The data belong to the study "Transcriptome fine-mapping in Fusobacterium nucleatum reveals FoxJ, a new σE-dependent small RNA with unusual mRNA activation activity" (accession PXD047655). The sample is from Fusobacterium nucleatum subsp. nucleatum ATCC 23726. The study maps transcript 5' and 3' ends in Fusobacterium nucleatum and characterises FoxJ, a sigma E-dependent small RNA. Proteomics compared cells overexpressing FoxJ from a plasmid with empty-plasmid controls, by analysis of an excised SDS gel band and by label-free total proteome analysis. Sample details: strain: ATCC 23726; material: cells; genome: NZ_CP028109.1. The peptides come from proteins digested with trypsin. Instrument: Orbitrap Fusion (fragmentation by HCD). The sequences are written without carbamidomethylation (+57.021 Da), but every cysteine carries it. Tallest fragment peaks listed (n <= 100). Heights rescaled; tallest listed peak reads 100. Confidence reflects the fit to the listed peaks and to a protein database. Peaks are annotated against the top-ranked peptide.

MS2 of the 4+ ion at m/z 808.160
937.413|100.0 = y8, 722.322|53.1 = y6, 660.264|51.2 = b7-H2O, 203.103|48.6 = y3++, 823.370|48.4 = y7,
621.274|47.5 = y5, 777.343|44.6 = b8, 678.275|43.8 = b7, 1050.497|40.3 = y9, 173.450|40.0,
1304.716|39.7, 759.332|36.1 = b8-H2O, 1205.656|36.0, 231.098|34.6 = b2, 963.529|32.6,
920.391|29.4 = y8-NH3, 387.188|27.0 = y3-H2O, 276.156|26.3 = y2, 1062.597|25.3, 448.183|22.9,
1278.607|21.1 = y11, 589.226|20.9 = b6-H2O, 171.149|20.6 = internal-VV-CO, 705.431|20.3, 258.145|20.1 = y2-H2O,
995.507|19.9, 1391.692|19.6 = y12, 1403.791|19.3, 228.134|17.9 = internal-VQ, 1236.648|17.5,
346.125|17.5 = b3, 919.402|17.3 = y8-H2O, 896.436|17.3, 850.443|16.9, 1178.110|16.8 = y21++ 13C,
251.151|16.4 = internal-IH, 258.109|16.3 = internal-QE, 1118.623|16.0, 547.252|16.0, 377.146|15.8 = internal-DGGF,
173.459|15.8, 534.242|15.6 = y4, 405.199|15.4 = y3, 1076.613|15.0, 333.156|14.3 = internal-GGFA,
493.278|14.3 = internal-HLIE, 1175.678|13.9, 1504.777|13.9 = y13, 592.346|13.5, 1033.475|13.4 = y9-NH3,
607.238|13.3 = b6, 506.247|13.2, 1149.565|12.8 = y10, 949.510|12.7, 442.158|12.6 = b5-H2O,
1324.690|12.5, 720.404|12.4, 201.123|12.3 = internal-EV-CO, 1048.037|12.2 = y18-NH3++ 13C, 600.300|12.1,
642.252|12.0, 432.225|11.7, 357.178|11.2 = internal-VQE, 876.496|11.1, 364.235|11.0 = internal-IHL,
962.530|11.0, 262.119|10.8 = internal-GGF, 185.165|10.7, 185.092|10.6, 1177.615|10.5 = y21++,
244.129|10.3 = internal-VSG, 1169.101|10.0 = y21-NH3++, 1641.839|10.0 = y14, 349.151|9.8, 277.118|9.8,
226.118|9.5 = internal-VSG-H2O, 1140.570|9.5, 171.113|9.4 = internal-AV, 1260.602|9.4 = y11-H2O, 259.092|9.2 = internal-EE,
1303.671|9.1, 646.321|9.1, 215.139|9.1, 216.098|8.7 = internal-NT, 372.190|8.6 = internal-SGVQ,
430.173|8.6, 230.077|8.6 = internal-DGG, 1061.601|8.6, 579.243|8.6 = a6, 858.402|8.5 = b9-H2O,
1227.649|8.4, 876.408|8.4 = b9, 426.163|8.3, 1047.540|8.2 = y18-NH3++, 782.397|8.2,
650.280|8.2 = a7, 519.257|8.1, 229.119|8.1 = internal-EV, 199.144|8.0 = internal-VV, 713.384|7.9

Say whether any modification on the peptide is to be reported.
Modifications to report: none.

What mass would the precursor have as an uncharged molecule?
3228.611 Da, where the mass equals 4 times (m/z − 1.00728).

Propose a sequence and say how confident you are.
TEDGGFAVVSGVQEVIHLIEVLNTTSEEEK, 99%

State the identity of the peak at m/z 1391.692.
The ion at m/z 1391.692 is y12, corresponding to the last 12 residues (IEVLNTTSEEEK), charge 1+.